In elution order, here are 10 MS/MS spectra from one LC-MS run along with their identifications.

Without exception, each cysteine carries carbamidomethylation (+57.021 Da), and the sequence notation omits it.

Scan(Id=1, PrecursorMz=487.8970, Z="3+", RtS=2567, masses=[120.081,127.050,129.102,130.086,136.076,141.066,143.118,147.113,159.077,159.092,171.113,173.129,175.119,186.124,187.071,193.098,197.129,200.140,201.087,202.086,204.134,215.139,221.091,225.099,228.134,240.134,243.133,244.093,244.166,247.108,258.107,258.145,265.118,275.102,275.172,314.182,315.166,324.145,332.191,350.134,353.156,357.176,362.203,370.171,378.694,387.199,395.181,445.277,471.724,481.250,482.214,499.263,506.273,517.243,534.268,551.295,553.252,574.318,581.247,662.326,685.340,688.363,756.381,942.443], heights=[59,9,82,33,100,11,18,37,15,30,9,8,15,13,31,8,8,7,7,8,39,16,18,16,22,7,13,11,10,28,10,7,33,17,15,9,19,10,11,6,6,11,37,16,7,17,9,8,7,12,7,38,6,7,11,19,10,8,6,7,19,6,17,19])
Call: GGLEYGEAWHSAGK 0.99
Monoisotopic mass: 1460.6684 Da
Organism: Treponema denticola
Annotation: 147.113 y1; 204.134 y2; 275.172 y3; 362.203 y4; 499.263 y5; 685.340 y6; 756.381 y7; 378.694 y7^2; 942.443 y9; 471.724 y9^2; 553.252 y10^2; 228.134 b3; 357.176 b4; 129.102 y1-18; 130.086 y1-17; 186.124 y2-18; 258.145 y3-17; 481.250 y5-18; 200.140 a3; 141.066 int(SA-18); 143.118 int(GL-28); 159.077 int(SA); 171.113 int(GL); 187.071 int(GE); 193.098 int(YG-28); 201.087 int(EA); 215.139 int(LE-28); 221.091 int(YG); 225.099 int(HS); 243.133 int(LE); 258.107 int(GEA); 324.145 int(WH); 350.134 int(EYG); 353.156 int(HSAG); 395.181 int(AWH); 482.214 int(AWHS); 136.076 Imm-Y; 159.092 Imm-W

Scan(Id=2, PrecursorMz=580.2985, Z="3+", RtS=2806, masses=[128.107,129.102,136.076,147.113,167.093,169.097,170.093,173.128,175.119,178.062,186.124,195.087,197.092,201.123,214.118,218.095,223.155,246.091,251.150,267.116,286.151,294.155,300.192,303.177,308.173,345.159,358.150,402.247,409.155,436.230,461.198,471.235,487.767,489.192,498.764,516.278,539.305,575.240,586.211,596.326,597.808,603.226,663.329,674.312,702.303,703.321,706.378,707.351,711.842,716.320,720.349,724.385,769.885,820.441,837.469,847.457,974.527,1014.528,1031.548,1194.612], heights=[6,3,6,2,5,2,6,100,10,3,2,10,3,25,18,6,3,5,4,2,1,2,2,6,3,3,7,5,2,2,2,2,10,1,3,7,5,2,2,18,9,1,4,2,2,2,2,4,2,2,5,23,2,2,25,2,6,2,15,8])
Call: SIVNMYGHLQGHVQR 0.99
Monoisotopic mass: 1737.8733 Da
Organism: Treponema denticola
Annotation: 175.119 y1; 303.177 y2; 402.247 y3; 539.305 y4; 596.326 y5; 724.385 y6; 837.469 y7; 974.527 y8; 487.767 y8^2; 1031.548 y9; 516.278 y9^2; 1194.612 y10; 597.808 y10^2; 663.329 y11^2; 720.349 y12^2; 769.885 y13^2; 201.123 b2; 300.192 b3; 286.151 y2-17; 707.351 y6-17; 820.441 y7-17; 1014.528 y9-17; 711.842 y12-17^2; 173.128 a2; 167.093 int(GH-28); 186.124 int(VN-28); 195.087 int(GH); 214.118 int(VN); 218.095 int(NM-28); 223.155 int(HL-28); 246.091 int(NM); 251.150 int(HL); 294.155 int(GHV); 308.173 int(GHL); 345.159 int(VNM); 358.150 int(YGH); 409.155 int(NMY); 436.230 int(GHLQ); 471.235 int(YGHL); 489.192 int(MYGH); 136.076 Imm-Y

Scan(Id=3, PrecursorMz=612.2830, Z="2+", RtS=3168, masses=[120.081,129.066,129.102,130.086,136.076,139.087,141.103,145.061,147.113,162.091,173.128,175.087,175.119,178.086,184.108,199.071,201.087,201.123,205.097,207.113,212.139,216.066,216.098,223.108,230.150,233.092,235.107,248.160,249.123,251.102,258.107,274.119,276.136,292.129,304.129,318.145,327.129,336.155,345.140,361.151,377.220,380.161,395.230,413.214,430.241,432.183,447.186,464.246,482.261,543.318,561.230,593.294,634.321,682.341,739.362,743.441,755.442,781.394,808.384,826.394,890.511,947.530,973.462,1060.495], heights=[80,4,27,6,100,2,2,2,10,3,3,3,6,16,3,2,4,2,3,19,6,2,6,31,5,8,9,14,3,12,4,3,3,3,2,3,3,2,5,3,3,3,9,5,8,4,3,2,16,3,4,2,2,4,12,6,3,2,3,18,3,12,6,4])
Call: YSFSGAESFTK 0.99
Monoisotopic mass: 1222.5506 Da
Organism: Treponema denticola
Annotation: 147.113 y1; 248.160 y2; 395.230 y3; 482.261 y4; 682.341 y6; 739.362 y7; 826.394 y8; 973.462 y9; 1060.495 y10; 251.102 b2; 129.102 y1-18; 130.086 y1-17; 230.150 y2-18; 377.220 y3-18; 464.246 y4-18; 593.294 y5-18; 808.384 y8-18; 233.092 b2-18; 380.161 b3-18; 223.108 a2; 129.066 int(GA); 145.061 int(SG); 201.087 int(AE); 207.113 int(SF-28); 216.098 int(SGA); 235.107 int(SF); 249.123 int(FT); 258.107 int(GAE); 274.119 int(FSG-18); 292.129 int(FSG); 318.145 int(SFT-18); 336.155 int(SFT); 345.140 int(SGAE); 120.081 Imm-F; 136.076 Imm-Y

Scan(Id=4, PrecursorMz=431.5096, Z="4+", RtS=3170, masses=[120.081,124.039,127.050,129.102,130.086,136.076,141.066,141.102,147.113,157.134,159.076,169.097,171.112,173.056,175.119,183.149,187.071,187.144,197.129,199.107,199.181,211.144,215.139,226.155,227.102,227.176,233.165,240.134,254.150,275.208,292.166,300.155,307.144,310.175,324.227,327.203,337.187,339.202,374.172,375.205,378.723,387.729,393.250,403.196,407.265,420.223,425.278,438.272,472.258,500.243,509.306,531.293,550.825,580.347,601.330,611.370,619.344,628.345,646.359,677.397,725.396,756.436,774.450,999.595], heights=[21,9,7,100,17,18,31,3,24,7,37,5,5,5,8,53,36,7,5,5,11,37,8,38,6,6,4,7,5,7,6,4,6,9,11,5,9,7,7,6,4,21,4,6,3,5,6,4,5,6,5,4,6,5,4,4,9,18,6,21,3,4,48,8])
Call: GELPLITPKPPAAYKK 0.99
Monoisotopic mass: 1722.0080 Da
Organism: Treponema denticola
Annotation: 147.113 y1; 275.208 y2; 438.272 y3; 509.306 y4; 580.347 y5; 677.397 y6; 339.202 y6^2; 774.450 y7; 387.729 y7^2; 999.595 y9; 550.825 y10^2; 187.071 b2; 300.155 b3; 129.102 y1-18; 130.086 y1-17; 159.076 a2; 240.134 int(PAA); 324.227 int(LPL); 327.203 int(TPK); 337.187 int(PPAA); 403.196 int(PAAY); 425.278 int(PLIT); 531.293 int(PAAYK); 628.345 int(PPAAYK); 136.076 Imm-Y

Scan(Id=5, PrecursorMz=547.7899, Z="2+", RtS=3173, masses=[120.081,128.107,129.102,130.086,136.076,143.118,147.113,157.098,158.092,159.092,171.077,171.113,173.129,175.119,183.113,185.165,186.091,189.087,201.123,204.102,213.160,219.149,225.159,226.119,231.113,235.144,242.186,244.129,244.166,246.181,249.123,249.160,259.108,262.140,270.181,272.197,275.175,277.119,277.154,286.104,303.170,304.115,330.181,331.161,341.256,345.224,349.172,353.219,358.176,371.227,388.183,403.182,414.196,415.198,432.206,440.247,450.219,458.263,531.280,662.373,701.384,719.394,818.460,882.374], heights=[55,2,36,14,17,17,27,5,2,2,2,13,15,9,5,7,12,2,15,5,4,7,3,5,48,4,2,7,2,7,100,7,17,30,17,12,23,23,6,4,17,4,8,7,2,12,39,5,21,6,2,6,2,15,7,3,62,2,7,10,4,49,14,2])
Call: EFVGIVTSDK 0.99
Monoisotopic mass: 1093.5655 Da
Organism: Treponema denticola
Annotation: 147.113 y1; 262.140 y2; 349.172 y3; 450.219 y4; 662.373 y6; 719.394 y7; 818.460 y8; 277.119 b2; 129.102 y1-18; 130.086 y1-17; 244.129 y2-18; 331.161 y3-18; 432.206 y4-18; 531.280 y5-18; 701.384 y7-18; 259.108 b2-18; 358.176 b3-18; 415.198 b4-18; 249.123 a2; 143.118 int(GI-28); 157.098 int(VG); 171.077 int(TS-18); 171.113 int(GI); 173.129 int(VT-28); 183.113 int(VT-18); 185.165 int(IV-28); 189.087 int(TS); 201.123 int(VT); 213.160 int(IV); 270.181 int(VGI); 286.104 int(TSD-18); 304.115 int(TSD); 371.227 int(GIVT); 403.182 int(VTSD); 120.081 Imm-F

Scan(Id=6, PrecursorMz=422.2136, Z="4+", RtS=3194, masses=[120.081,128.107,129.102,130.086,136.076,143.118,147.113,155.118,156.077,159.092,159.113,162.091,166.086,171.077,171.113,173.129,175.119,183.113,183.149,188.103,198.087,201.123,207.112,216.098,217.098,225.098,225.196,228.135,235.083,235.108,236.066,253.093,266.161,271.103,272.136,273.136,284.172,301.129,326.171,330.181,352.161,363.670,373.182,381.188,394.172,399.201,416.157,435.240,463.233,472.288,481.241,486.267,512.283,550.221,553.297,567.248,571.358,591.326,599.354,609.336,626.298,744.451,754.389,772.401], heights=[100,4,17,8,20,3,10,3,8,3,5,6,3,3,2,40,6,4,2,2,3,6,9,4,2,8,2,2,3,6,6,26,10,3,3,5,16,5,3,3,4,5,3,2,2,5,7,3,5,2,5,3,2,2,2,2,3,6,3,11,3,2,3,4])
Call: FSINTVDHYPLDHK 0.99
Monoisotopic mass: 1684.8209 Da
Organism: Treponema denticola
Annotation: 147.113 y1; 284.172 y2; 399.201 y3; 512.283 y4; 609.336 y5; 772.401 y6; 235.108 b2; 129.102 y1-18; 130.086 y1-17; 266.161 y2-18; 381.188 y3-18; 591.326 y5-18; 754.389 y6-18; 217.098 b2-18; 330.181 b3-18; 207.112 a2; 173.129 int(SI-28); 183.113 int(SI-18); 188.103 int(NT-28); 198.087 int(NT-18); 201.123 int(SI); 216.098 int(NT); 225.098 int(DH-28); 228.135 int(IN); 253.093 int(DH); 273.136 int(HY-28); 301.129 int(HY); 326.171 int(PLD); 352.161 int(VDH); 416.157 int(DHY); 463.233 int(PLDH); 120.081 Imm-F; 136.076 Imm-Y

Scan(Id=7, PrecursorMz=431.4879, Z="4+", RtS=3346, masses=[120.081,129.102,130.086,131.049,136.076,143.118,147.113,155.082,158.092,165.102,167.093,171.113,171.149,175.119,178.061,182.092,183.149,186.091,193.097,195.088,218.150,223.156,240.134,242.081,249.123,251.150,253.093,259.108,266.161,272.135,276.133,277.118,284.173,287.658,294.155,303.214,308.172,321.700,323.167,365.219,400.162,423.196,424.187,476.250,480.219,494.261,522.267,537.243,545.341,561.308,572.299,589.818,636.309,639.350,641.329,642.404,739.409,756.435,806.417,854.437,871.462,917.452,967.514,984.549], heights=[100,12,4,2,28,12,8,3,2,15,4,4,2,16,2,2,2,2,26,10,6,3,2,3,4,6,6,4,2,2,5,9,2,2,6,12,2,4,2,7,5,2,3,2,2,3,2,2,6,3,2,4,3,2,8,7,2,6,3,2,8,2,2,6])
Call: FQAVVGHLDNPLEKR 0.99
Monoisotopic mass: 1721.9213 Da
Organism: Treponema denticola
Annotation: 175.119 y1; 303.214 y2; 545.341 y4; 642.404 y5; 321.700 y5^2; 756.435 y6; 871.462 y7; 984.549 y8; 561.308 y9^2; 589.818 y10^2; 639.350 y11^2; 276.133 b2; 967.514 b9; 158.092 y1-17; 739.409 y6-17; 854.437 y7-17; 259.108 b2-17; 143.118 int(AV-28); 167.093 int(GH-28); 171.113 int(AV); 195.088 int(GH); 223.156 int(HL-28); 251.150 int(HL); 294.155 int(VGH); 308.172 int(GHL); 423.196 int(GHLD); 480.219 int(HLDN); 120.081 Imm-F

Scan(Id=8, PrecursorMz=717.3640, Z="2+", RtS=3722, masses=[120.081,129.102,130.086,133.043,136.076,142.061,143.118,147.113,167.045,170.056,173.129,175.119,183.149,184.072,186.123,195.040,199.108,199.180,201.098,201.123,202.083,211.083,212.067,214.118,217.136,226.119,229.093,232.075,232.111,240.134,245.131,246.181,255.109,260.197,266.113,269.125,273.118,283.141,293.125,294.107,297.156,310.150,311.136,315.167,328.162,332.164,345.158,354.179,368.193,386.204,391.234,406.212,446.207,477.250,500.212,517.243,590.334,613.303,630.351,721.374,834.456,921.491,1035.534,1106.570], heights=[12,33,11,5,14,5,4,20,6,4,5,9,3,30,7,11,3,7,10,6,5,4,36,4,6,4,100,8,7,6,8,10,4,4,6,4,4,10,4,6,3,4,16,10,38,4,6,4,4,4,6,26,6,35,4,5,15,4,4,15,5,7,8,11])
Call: NNVANSLMIACVK 0.99
Monoisotopic mass: 1432.7167 Da
Organism: Treponema denticola
Annotation: 147.113 y1; 246.181 y2; 406.212 y3; 477.250 y4; 590.334 y5; 721.374 y6; 834.456 y7; 921.491 y8; 1035.534 y9; 1106.570 y10; 229.093 b2; 328.162 b3; 129.102 y1-18; 130.086 y1-17; 211.083 b2-18; 212.067 b2-17; 310.150 b3-18; 311.136 b3-17; 201.098 a2; 173.129 int(SL-28); 184.072 int(NS-18); 186.123 int(NV-28); 201.123 int(SL); 202.083 int(NS); 214.118 int(NV); 217.136 int(LM-28); 232.075 int(AC); 245.131 int(LM); 255.109 int(ANS-18); 273.118 int(ANS); 297.156 int(NSL-18); 315.167 int(NSL); 332.164 int(SLM); 345.158 int(IAC); 386.204 int(ANSL); 446.207 int(NSLM); 133.043 Imm-C(cam)

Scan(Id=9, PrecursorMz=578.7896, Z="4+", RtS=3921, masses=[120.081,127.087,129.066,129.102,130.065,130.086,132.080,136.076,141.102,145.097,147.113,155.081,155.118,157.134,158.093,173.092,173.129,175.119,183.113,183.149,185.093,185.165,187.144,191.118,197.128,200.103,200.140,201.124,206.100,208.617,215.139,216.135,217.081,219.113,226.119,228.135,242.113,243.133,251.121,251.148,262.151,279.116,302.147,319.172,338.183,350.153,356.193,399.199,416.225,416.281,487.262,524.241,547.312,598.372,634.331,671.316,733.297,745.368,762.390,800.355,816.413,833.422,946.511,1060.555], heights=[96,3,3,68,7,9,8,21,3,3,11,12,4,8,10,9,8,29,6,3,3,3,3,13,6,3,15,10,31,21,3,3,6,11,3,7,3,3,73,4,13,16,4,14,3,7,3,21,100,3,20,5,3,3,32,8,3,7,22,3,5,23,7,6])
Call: MFATDSKDDLKNIAQFAPGSR 0.99
Monoisotopic mass: 2311.1267 Da
Organism: Treponema denticola
Annotation: 175.119 y1; 262.151 y2; 319.172 y3; 416.225 y4; 208.617 y4^2; 487.262 y5; 634.331 y6; 762.390 y7; 833.422 y8; 946.511 y9; 1060.555 y10; 279.116 b2; 350.153 b3; 158.093 y1-17; 302.147 y3-17; 399.199 y4-17; 200.103 y4-17^2; 745.368 y7-17; 251.121 a2; 127.087 int(PG-28); 145.097 int(AT-28); 155.081 int(PG); 173.092 int(AT); 191.118 int(FA-28); 200.140 int(NI-28); 216.135 int(SK); 217.081 int(TD); 219.113 int(FA); 226.119 int(APG); 228.135 int(NI); 242.113 int(PGS); 120.081 Imm-F

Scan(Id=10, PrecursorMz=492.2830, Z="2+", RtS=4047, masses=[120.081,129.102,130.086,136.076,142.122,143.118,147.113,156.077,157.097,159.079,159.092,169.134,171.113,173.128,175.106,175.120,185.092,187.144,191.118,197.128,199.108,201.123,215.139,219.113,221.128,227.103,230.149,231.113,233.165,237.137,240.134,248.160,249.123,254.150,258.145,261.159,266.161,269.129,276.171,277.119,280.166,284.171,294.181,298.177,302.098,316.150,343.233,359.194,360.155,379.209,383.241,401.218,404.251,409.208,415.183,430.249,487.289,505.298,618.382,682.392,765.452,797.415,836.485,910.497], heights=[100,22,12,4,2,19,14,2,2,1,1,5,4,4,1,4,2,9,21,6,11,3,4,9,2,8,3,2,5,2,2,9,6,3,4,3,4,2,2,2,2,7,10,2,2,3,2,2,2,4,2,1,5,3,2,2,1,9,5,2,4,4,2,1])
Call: FAFLTGVTK 0.99
Monoisotopic mass: 982.5488 Da
Annotation: 147.113 y1; 248.160 y2; 404.251 y4; 505.298 y5; 618.382 y6; 765.452 y7; 836.485 y8; 219.113 b2; 129.102 y1-18; 130.086 y1-17; 230.149 y2-18; 487.289 y5-18; 191.118 a2; 157.097 int(GV); 173.128 int(VT-28); 187.144 int(LT-28); 197.128 int(LT-18); 201.123 int(VT); 215.139 int(LT); 233.165 int(FL-28); 240.134 int(TGV-18); 258.145 int(TGV); 261.159 int(FL); 359.194 int(TGVT); 120.081 Imm-F

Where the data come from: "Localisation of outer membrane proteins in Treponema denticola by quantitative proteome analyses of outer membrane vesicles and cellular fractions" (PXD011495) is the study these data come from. Derived from Treponema denticola ATCC 35405. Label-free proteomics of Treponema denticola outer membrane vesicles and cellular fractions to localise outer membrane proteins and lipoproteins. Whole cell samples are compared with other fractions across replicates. Experimental condition: strain: ATCC 35405. enzyme=trypsin. The data come from Q Exactive.